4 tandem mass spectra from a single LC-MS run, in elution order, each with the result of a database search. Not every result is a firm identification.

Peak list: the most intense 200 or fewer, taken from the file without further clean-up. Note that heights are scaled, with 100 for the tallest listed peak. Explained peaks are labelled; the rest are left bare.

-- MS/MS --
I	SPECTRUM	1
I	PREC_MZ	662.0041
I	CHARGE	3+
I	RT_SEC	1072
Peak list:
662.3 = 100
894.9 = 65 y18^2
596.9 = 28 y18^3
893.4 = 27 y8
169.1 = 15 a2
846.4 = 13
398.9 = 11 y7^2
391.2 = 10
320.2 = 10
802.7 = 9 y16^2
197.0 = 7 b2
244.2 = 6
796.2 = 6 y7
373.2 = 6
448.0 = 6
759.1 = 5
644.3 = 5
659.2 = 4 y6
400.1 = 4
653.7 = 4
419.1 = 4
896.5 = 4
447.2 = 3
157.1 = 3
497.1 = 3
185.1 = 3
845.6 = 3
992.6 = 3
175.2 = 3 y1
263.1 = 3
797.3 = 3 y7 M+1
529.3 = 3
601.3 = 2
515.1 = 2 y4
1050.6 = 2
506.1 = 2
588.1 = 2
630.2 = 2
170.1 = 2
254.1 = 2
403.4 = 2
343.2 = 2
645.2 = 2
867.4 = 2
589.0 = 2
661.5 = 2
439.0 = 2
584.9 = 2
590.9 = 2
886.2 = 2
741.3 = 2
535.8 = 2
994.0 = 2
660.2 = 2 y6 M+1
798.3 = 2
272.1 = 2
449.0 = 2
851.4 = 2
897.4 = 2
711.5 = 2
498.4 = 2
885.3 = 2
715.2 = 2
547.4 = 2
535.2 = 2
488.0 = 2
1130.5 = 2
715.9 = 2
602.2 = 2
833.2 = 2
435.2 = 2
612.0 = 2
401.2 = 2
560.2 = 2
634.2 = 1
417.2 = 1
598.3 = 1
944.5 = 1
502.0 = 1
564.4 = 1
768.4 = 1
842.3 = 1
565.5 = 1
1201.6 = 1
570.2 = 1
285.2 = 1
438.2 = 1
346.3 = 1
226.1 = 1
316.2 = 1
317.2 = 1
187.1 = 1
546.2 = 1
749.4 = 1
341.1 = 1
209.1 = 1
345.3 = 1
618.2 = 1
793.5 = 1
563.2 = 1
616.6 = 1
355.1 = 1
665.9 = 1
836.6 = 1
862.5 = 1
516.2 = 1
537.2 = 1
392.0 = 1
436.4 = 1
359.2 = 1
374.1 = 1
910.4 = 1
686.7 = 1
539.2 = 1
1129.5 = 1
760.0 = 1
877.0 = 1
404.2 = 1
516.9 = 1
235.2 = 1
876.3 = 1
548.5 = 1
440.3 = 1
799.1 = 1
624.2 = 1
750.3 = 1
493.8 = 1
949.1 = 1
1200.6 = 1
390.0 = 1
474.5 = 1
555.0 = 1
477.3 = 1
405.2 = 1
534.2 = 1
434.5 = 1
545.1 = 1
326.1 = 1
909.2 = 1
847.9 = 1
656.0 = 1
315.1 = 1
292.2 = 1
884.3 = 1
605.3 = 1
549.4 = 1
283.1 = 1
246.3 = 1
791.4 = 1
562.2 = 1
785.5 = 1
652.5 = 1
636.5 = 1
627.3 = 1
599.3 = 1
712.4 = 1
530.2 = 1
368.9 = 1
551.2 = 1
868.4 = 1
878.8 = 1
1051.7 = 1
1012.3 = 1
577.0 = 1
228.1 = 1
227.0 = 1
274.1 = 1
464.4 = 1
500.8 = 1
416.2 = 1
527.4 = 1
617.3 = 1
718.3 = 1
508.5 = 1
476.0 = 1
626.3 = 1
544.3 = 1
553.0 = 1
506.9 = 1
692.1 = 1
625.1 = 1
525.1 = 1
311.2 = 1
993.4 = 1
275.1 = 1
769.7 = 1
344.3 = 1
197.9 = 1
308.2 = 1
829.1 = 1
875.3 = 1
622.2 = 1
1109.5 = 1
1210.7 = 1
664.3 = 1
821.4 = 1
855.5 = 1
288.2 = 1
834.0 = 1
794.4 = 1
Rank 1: PVPSSSGGDAHVPHGSQVIR, probability 0.98
Molecular formula: C84H134N28O28
Protein: Presequence protease, mitochondrial (PITRM1, Q5JRX3)
Residues: 821-840
Neutral mass: 1982.990 Da

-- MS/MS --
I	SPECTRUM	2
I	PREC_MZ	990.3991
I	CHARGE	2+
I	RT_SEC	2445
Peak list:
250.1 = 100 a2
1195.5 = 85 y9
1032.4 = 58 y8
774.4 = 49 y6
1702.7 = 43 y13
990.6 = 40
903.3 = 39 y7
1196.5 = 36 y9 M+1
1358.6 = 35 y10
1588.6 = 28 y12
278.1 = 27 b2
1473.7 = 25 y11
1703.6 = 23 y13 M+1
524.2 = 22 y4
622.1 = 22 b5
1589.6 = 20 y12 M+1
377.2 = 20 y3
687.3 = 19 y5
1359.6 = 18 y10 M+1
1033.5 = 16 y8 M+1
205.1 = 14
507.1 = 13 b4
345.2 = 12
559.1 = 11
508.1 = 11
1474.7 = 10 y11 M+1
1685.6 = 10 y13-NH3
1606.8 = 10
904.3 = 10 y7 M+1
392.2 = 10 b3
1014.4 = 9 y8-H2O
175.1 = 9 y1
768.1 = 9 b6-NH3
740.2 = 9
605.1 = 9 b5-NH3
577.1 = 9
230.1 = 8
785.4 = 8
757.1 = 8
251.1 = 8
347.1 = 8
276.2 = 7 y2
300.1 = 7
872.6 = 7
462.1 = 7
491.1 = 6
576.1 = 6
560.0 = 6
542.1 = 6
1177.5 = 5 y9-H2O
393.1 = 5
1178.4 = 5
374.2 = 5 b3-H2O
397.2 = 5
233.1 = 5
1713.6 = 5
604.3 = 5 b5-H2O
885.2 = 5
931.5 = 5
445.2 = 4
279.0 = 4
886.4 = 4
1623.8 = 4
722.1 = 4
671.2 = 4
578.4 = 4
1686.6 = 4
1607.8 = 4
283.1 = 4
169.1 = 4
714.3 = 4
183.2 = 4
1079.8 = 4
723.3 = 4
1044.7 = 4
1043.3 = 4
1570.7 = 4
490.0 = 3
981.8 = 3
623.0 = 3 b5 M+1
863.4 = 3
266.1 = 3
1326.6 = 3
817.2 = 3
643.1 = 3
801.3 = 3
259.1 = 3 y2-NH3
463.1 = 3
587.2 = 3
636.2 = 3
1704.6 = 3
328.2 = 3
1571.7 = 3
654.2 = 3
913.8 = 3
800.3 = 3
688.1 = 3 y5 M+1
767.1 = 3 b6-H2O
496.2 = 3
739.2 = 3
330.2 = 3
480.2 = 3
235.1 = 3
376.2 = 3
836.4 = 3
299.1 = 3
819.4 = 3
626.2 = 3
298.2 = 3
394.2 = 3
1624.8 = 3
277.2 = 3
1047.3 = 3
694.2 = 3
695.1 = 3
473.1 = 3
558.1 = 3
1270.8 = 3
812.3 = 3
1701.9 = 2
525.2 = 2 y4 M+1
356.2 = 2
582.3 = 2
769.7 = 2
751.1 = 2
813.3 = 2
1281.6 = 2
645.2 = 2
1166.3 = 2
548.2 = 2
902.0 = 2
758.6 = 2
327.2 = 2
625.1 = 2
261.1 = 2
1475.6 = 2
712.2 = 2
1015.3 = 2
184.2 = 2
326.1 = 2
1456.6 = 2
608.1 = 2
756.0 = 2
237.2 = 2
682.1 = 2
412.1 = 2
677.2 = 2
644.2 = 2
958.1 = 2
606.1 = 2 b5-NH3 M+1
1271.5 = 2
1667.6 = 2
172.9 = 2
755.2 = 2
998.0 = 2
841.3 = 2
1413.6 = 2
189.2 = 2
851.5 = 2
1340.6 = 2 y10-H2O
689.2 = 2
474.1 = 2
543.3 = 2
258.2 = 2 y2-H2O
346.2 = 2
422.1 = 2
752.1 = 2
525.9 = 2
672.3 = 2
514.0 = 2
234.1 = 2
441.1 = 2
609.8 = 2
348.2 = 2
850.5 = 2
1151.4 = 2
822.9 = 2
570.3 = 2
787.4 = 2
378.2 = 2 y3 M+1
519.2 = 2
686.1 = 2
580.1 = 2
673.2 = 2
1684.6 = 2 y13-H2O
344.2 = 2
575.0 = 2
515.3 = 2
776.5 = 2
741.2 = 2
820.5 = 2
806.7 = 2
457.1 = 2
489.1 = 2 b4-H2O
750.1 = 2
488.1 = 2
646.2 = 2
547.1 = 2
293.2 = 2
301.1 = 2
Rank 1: [Carbamidomethyl]-GYNDDYYEESYFTTR, probability 0.35
Neutral mass: 1978.784 Da

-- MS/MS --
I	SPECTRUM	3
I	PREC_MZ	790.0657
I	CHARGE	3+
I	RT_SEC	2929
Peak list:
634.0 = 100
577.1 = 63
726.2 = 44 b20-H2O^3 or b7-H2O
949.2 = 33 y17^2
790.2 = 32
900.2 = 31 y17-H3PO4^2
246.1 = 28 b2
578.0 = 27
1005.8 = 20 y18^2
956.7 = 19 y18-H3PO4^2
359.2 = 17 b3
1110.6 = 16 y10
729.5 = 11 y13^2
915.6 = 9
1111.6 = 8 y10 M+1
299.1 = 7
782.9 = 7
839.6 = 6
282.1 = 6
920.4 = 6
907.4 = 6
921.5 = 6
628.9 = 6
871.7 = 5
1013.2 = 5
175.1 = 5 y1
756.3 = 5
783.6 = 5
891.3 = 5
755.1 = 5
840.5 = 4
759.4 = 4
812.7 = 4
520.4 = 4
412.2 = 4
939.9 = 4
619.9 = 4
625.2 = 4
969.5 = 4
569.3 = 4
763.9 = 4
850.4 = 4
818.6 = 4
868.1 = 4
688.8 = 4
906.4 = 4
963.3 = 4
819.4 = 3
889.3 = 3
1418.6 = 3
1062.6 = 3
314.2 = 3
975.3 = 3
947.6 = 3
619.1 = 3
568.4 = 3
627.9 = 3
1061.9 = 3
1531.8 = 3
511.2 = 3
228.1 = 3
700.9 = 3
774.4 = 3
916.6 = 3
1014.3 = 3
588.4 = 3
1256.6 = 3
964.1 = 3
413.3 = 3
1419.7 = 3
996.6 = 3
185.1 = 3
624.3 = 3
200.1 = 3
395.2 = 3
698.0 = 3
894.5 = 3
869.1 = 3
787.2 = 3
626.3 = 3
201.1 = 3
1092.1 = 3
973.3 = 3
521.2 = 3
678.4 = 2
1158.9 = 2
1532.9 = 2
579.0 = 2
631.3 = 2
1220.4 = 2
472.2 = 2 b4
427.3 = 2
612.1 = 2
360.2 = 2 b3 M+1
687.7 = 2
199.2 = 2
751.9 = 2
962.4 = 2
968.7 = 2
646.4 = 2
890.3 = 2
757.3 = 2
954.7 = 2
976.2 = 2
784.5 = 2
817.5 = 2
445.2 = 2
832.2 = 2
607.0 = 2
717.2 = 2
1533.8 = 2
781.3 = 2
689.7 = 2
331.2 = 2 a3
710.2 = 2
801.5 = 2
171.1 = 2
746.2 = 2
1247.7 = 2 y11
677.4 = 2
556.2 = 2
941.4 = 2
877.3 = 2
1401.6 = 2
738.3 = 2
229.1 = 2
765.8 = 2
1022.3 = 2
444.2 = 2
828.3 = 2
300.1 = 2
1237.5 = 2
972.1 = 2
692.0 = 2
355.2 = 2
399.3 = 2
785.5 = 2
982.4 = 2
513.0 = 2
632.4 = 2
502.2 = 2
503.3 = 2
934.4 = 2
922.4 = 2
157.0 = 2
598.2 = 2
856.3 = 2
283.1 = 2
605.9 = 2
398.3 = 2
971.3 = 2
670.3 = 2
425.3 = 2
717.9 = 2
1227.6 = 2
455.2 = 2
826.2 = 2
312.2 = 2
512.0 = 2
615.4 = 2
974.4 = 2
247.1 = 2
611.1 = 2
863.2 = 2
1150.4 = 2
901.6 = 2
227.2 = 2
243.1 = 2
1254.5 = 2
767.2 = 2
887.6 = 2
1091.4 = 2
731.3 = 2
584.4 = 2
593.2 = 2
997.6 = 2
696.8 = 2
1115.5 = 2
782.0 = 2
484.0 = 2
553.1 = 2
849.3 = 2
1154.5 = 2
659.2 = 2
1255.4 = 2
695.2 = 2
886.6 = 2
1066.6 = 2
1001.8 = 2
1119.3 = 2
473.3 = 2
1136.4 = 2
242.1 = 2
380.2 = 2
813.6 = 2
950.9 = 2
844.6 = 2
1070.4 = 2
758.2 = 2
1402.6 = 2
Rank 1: MNILGSQS[Phospho]PLHPSTLSTVIHR, probability 0.95
Molecular formula: C99H167N30O33PS
Protein: Growth factor receptor-bound protein 10 (GRB10, Q13322)
Residues: 469-489
Neutral mass: 2367.175 Da

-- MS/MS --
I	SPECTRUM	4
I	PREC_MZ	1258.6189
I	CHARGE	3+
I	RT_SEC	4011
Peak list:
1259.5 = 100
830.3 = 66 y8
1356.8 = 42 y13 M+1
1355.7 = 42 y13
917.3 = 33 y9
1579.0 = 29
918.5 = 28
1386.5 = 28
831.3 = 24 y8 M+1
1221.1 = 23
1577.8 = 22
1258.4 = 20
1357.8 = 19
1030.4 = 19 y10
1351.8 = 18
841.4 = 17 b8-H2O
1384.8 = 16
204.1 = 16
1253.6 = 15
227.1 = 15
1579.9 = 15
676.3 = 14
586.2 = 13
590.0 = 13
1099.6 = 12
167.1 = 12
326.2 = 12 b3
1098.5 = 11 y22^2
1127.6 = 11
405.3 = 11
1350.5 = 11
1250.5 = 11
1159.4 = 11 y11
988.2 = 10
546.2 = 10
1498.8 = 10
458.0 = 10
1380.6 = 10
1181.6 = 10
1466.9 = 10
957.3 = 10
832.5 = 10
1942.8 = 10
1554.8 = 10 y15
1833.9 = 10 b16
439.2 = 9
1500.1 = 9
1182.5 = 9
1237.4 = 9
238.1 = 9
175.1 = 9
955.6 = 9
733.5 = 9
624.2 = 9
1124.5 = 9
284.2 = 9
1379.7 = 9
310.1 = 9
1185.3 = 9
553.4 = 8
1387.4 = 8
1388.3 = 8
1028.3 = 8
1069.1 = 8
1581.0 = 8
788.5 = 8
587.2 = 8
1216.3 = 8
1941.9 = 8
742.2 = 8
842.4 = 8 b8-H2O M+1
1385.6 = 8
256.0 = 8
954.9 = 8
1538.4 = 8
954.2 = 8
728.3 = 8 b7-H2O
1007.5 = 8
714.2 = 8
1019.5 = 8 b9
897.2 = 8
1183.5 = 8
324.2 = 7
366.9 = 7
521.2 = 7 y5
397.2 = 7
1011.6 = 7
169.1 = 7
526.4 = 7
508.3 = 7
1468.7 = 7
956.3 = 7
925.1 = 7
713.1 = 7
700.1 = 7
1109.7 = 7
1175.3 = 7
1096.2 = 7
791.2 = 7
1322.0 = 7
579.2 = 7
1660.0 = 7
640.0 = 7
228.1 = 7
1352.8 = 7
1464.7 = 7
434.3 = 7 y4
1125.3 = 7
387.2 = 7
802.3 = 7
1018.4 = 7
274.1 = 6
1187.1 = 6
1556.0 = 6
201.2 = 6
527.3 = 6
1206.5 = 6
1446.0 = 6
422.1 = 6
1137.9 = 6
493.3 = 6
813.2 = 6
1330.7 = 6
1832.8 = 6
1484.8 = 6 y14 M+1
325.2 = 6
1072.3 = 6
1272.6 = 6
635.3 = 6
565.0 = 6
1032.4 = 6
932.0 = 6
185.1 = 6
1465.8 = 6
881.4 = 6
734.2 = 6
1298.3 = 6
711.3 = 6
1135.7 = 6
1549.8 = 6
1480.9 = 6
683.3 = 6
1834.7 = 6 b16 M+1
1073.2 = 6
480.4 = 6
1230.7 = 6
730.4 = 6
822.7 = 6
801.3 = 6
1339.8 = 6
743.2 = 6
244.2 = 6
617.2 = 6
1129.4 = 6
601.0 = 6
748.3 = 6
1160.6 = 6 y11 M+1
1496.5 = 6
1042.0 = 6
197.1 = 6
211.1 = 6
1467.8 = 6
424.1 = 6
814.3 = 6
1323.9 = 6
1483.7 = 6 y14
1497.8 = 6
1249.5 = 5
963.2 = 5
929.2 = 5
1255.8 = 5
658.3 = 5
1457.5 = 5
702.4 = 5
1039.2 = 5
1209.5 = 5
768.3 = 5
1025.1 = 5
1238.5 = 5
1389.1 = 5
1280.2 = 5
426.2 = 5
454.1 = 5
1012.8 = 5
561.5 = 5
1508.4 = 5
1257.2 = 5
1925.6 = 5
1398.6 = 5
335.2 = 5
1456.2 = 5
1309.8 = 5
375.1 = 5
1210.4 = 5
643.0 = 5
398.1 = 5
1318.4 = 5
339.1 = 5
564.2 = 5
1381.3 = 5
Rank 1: N[Deamidated]IPEPPPIC[Carbamidomethyl]YPWLPSAPSAMAQPVEISPPDSSLSK, probability 0.90
Molecular formula: C171H261N39O53S2
Protein: Rho GTPase-activating protein 21 (ARHGAP21, Q5T5U3)
Residues: 195-229
Neutral mass: 3772.835 Da

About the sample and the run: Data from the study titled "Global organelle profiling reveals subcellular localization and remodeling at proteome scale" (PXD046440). Organisms in this study: Homo sapiens and Human coronavirus OC43. Native immunoprecipitation of endogenously tagged proteins from HEK293 cells, on-bead tryptic digestion; reverse-phase nanoLC (EasyNano 1200) coupled to Orbitrap Fusion Lumos. Experimental condition: strain: HEK293; material: cells. Peptides were produced with trypsin as the protease. Mass spectrometer: Orbitrap Fusion Lumos. Fragmentation method: HCD. Fragment m/z values are accurate only to about 0.5.